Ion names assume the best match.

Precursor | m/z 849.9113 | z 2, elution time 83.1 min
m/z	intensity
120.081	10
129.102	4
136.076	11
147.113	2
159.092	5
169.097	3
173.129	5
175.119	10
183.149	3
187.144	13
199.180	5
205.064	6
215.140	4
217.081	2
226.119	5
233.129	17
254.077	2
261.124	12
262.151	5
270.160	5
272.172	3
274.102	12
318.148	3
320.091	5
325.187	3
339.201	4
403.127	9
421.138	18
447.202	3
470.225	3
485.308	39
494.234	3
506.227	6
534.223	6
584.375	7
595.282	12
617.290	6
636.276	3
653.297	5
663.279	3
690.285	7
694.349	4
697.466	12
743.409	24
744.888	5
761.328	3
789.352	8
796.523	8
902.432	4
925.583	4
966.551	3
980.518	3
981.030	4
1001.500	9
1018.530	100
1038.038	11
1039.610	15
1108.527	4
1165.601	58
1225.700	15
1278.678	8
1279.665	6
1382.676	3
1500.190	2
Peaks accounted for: 120.08: imm. F; 175.12: y1; 205.06: internal GM(ox); 217.08: b2; 261.12: internal M(ox)I; 274.10: b3; 318.15: internal GM(ox)I; 320.09: internal DGM(ox); 325.19: internal PNL; 403.13: b4-H2O; 421.14: b4; 470.23: b5-CH4SO; 494.23: y4; 506.23: a5; 534.22: b5; 595.28: y5; 617.29: b6-CH4SO; 663.28: b6-H2O; 694.35: y6; 1001.50: y9-NH3; 1018.53: y9; 1165.60: y10; 1278.68: y11
Candidates:
1. TDGM(ox)IFPNLVTGFDR 99%
Elemental formula: C75H115N19O24S | Error: -0.2 ppm | Matched intensity: 51% | Bonds covered: 9 of 14 | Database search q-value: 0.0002 | Neutral mass: 1697.808 Da | Order not shown by the fragments: T1-D2, P7-L9, G12-D14

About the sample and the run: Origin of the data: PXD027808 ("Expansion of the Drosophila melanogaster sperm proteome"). Biological source: Drosophila melanogaster. The sample: strain: w1118; material: sperm from seminal vesicles; time: 7 days old; medium: cornmeal medium. The sample was digested using trypsin. Instrument = Q Exactive.